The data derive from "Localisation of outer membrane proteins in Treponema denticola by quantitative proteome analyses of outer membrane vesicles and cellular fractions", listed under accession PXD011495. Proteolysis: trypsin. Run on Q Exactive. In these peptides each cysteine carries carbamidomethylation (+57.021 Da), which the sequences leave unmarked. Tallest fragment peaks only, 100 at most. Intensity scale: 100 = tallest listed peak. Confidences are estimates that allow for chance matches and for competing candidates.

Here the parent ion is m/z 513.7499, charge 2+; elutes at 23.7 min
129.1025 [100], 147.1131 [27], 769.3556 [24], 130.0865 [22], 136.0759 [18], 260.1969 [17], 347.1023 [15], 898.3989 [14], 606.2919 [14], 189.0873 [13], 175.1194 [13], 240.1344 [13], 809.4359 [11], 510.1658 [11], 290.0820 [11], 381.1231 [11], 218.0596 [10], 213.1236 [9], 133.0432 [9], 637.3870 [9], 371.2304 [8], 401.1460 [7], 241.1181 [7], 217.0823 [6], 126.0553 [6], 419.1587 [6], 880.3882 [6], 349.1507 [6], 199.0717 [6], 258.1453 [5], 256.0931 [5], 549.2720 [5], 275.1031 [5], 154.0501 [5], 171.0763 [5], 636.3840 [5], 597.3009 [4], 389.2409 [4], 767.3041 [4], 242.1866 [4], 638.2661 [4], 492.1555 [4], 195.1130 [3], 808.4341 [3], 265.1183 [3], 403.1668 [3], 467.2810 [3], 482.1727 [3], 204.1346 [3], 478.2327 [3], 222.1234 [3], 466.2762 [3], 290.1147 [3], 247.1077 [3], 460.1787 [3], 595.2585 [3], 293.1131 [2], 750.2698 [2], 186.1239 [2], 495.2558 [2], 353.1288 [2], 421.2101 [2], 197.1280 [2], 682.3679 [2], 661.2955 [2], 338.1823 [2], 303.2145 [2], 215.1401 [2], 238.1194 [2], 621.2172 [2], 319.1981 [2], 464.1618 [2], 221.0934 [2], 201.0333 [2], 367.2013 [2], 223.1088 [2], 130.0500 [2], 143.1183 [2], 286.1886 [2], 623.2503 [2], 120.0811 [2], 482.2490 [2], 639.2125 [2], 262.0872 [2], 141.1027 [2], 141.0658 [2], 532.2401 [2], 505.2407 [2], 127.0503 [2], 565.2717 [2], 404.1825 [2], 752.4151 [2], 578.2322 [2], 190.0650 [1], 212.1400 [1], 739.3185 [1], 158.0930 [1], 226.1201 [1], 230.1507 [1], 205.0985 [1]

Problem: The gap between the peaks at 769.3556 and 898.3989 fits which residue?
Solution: The residue matching the gap of 129.0433 is glutamate (E), residue mass 129.0426.

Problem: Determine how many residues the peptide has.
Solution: 8 residues long.

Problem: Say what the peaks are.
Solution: 147.1131 y1 +K, 260.1969 y2 +L, 389.2409 y3 +E, 549.2720 y4 +C, 606.2919 y5 +G, 769.3556 y6 +Y, 898.3989 y7 +E, 258.1453 b2 +KE, 421.2101 b3 +Y, 478.2327 b4 +G, 638.2661 b5 +C, 767.3041 b6 +E, 880.3882 b7 +L, 129.1025 y1-H2O, 130.0865 y1-NH3, 242.1866 y2-H2O, 371.2304 y3-H2O, 532.2401 y4-NH3, 240.1344 b2-H2O, 241.1181 b2-NH3, 404.1825 b3-NH3, 230.1507 a2, 505.2407 precursor-NH3++, 347.1023 GCE internal, 381.1231 YGC internal, 403.1668 CEL internal, 510.1658 EYGC internal, 133.0432 C(cam) immonium, 136.0759 Y immonium

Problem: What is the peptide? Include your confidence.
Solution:
* KEYGCELK | 0.99

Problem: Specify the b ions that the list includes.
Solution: b2, b3, b4, b5, b6 and b7.

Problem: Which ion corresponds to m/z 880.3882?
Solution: The ion b7 gives the peak at m/z 880.3882; it corresponds to the first 7 residues (KEYGCEL), charge 1+.

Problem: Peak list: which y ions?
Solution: y1, y2, y3, y4, y5, y6 and y7.

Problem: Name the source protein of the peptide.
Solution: UDP-N-acetylmuramyl-tripeptide synthetase (murE, Q73PH4), residues 321 to 328.